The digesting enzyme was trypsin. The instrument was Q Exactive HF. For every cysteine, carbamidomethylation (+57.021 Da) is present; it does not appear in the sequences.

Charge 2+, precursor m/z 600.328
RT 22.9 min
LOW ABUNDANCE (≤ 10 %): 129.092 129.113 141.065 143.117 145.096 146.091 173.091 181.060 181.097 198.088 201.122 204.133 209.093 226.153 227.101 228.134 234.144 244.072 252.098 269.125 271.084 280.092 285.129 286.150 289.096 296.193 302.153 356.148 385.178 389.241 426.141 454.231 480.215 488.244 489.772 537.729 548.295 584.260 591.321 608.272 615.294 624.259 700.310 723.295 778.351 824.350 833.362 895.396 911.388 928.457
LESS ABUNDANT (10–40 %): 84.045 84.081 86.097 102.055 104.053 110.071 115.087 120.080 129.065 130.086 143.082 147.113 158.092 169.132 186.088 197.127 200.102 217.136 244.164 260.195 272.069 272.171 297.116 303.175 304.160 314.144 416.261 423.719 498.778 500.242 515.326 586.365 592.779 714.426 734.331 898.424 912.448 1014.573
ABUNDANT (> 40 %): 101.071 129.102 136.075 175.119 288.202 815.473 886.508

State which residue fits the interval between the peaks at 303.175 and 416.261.
With a residue mass of 113.084, leucine or isoleucine (L/I) matches the gap of 113.086.

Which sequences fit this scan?
  NAQATQAVIQR	99%

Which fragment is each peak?
| m/z | ion |
|---|---|
| 175.119 | y1 |
| 303.175 | y2 |
| 416.261 | y3 |
| 515.326 | y4 |
| 586.365 | y5 |
| 714.426 | y6 |
| 815.473 | y7 |
| 886.508 | y8 |
| 1014.573 | y9 |
| 186.088 | b2 |
| 314.144 | b3 |
| 385.178 | b4 |
| 498.778 | y9-H2O²⁺ |
| 297.116 | b3-NH3 |
| 158.092 | a2 |
| 286.150 | a3 |
| 591.321 | precursor-H2O²⁺ |
| 84.045 | Imm-Q-NH3 |
| 86.097 | Imm-L/I |
| 101.071 | Imm-Q |
| 129.113 | Imm-R |

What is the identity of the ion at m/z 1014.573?
m/z 1014.573 represents y9, namely the last 9 residues (QATQAVIQR), charge 1+.